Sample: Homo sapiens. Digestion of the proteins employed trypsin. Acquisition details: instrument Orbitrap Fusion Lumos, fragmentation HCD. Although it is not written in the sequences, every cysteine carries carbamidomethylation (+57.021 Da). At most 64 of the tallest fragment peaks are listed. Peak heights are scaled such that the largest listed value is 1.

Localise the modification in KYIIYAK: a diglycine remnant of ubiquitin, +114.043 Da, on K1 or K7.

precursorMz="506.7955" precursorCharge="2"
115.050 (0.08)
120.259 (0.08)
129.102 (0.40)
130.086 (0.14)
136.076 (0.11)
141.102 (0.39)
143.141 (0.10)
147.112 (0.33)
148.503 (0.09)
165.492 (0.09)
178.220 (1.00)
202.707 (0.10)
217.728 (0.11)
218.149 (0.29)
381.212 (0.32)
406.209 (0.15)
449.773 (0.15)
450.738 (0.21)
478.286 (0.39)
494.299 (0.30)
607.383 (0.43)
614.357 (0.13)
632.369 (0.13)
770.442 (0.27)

Position of the modification: K1. Written out: K(gg)YIIYAK. Judged by y1 at 147.112, y3 at 381.212 and y5 at 607.383, the fit is to K1 and not to K7.

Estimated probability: 0.99
Fragment assignments: y5 = 607.383, y1-18 = 129.102, y1 = 147.112, y3 = 381.212, y4 = 494.299, y2 = 218.149, y6 = 770.442, b2 = 406.209, y1-17 = 130.086, b4 = 632.369, b4-18 = 614.357, imm. Y = 136.076